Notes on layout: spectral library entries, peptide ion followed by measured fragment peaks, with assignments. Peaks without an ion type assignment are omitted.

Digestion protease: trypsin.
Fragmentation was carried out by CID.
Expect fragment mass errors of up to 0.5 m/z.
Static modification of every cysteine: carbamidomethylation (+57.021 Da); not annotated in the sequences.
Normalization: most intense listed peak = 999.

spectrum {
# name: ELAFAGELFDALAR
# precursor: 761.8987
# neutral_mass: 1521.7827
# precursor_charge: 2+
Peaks
514.2 = 224 b5-H2O;
532.3 = 240 b5;
545.3 = 232 y5;
605.3 = 329 y11++;
692.3 = 947 y6;
693.4 = 259 y6 isotope;
718.2 = 331 b7;
787.4 = 240 y7-H2O;
805.4 = 426 y7;
806.5 = 235 y7 isotope;
831.4 = 348 b8;
991.5 = 999 y9;
1062.6 = 539 y10;
1063.7 = 240 y10 isotope;
1164.5 = 239 b11
}
Match confidence: near certain, 99%

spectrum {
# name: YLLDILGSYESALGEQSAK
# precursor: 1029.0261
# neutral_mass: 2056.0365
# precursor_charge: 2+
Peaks
618.3 = 185 b5;
619.2 = 531 y6;
720.6 = 170 y14++;
731.4 = 330 b6;
803.5 = 434 y8;
857.4 = 168 b8-H2O;
890.4 = 467 y9;
1019.4 = 207 y10;
1182.5 = 322 y11;
1269.6 = 537 y12;
1326.5 = 999 y13;
1327.6 = 437 y13 isotope;
1438.8 = 217 b13;
1439.7 = 320 y14;
1440.7 = 151 y14 isotope
}
Match confidence: near certain, 99%